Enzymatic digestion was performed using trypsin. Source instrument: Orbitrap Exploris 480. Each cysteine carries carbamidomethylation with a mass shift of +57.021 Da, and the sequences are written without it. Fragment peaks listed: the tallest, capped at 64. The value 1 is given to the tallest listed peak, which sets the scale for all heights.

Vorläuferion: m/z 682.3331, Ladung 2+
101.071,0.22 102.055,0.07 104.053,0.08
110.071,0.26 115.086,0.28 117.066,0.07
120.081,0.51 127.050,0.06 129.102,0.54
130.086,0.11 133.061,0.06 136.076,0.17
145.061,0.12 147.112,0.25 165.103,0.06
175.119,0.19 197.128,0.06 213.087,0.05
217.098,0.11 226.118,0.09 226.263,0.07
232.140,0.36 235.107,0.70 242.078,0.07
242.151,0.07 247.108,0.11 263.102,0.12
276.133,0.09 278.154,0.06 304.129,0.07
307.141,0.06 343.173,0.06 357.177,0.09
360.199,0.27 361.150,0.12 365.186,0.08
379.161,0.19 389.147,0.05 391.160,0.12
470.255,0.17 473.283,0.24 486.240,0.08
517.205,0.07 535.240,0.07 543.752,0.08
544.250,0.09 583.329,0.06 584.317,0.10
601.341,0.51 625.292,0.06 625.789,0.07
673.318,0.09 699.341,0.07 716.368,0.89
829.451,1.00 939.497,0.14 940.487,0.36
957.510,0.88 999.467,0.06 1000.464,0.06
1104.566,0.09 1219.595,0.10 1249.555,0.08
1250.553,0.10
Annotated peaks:
- y1 +R, 175.12
- y2 +G, 232.14
- y3 +Q, 360.20
- y4 +L, 473.28
- y5 +Q, 601.34
- y6 +D, 716.37
- y7 +L, 829.45
- y8 +Q, 957.51
- y10 +N[Deamidated]F, 1219.60
- b2 +GS, 145.06
- y3-NH3, 343.17
- y5-NH3, 584.32
- y6-NH3, 699.34
- y8-H2O, 939.50
- y8-NH3, 940.49
- y8-H2O^2, 470.26
- b2-H2O, 127.05
- b3-H2O, 242.08
- b4-H2O, 389.15
- b5-H2O, 517.21
- a2, 117.07
- internal-N[Deamidated]F-CO, 235.11
- internal-QL, 242.15
- internal-N[Deamidated]F, 263.10
- internal-FQ, 276.13
- internal-QLD, 357.18
- internal-N[Deamidated]FQ, 391.16
- imm. Q, 101.07
- imm. F, 120.08
Proposed peptides:
#1 GSN[Deamidated]FQLDQLQGR 0.99
Modified residues: deamidation on N3
Calculated monoisotopic mass: 1362.6528 Da
Bonds covered: 9 of 11
Measured neutral mass: 1362.652 Da